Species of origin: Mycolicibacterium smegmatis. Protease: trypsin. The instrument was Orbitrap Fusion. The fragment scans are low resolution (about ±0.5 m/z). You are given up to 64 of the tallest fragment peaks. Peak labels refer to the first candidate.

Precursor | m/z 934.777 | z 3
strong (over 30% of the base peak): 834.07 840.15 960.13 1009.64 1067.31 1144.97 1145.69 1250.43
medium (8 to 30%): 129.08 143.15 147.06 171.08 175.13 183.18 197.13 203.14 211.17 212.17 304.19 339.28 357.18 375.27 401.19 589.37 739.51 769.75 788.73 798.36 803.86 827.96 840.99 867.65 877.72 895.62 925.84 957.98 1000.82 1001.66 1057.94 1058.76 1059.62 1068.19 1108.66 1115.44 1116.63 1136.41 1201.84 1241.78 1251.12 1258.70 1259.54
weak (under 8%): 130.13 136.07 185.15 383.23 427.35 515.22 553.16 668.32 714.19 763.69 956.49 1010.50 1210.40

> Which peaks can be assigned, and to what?
175.13 y1
375.27 y3
589.37 y5
798.36 y14²⁺
895.62 y16²⁺
960.13 y17²⁺
1009.64 y18²⁺
1067.31 y19²⁺
1116.63 y20²⁺
1144.97 y21²⁺
763.69 y21³⁺
1201.84 y22²⁺
1250.43 y23²⁺
834.07 y23³⁺
203.14 b2
304.19 b3
401.19 b4
357.18 y3-H2O
185.15 b2-H2O
383.23 b4-H2O
136.07 immonium Y

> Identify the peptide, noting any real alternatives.
SDTPIGVDVEGHGRYDELASDVDLSR - almost certain, 99%

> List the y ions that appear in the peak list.
y1, y3, y5, y14, y16, y17, y18, y19, y20, y21, y22 and y23.

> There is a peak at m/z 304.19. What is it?
At m/z 304.19 the ion is b3, which denotes the first 3 residues (SDT), charge 1+.

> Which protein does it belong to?
Linear gramicidin synthetase subunit D (mps2, Q3L891), residues 871 to 896.

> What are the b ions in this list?
b2, b3 and b4.